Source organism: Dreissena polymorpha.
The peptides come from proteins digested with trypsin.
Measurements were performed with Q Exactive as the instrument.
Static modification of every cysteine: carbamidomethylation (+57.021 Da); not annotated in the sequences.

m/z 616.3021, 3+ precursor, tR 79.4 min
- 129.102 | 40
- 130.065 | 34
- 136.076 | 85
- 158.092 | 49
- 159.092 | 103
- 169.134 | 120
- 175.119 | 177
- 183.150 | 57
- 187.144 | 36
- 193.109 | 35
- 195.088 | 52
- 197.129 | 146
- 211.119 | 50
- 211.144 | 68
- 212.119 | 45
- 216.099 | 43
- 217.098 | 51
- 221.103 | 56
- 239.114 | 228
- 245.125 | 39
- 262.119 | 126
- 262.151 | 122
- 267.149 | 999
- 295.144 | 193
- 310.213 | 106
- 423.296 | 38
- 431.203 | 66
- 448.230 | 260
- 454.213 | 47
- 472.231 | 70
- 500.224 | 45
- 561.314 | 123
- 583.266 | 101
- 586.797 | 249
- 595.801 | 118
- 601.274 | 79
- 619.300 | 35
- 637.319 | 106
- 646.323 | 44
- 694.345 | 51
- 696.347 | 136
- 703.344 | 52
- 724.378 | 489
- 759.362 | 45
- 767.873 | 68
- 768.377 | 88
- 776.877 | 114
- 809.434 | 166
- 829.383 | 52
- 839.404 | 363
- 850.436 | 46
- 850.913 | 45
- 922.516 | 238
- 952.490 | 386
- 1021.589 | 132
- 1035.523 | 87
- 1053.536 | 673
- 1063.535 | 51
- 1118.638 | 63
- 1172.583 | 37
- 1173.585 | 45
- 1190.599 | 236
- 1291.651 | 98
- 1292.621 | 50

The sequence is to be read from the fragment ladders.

Precursor record: m/z 616.3021 | charge 3+ | neutral mass 1845.884 Da.

The y-ion series, read from the C-terminus, with a start of 19.018 (water plus a proton):
y1 175.119: +156.101 = R
y2 262.151: +87.032 = S
y3 448.230: +186.079 = W
y4 561.314: +113.084 = L/I
y5 724.378: +163.064 = Y
y6 839.404: +115.026 = D
y7 952.490: +113.086 = L/I
y8 1053.536: +101.046 = T
y9 1190.599: +137.063 = H
y10 1291.651: +101.052 = T
Remainder from the last y ion to MH+: 555.24 = a gap that this step does not resolve

These steps get as far as [555.24]THTLDYLWSR, leaving the gaps open. Any L could be I.

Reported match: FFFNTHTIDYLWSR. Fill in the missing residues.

FFFN accounts for the 555.24 gap (calc. 555.248).
Whole peptide: calculated 1845.884 Da, measured 1845.884.

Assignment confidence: 99%
Fragment assignments:
  267.149 a2
  1053.536 y8
  724.378 y5
  952.490 y7
  839.404 y6
  448.230 y3
  586.797 y9-H2O^2+
  1190.599 y9
  239.114 internal TH
  295.144 b2
  175.119 y1
  262.119 internal FN
  561.314 y4
  262.151 y2
  595.801 y9^2+
  776.877 y12^2+
  637.319 y10-H2O^2+
  159.092 immonium W
  1291.651 y10
  768.377 y12-H2O^2+ M+1
  1035.523 y8-H2O
  136.076 immonium Y
  767.873 y12-H2O^2+
  431.203 y3-NH3
  221.103 internal TH-H2O
  703.344 y11^2+
  694.345 y11-H2O^2+
  211.119 internal TH-CO
  158.092 y1-NH3
  1173.585 y9-H2O M+1
  500.224 internal FNTH
  646.323 y10^2+
  216.099 internal NT
  245.125 y2-NH3
  1172.583 y9-H2O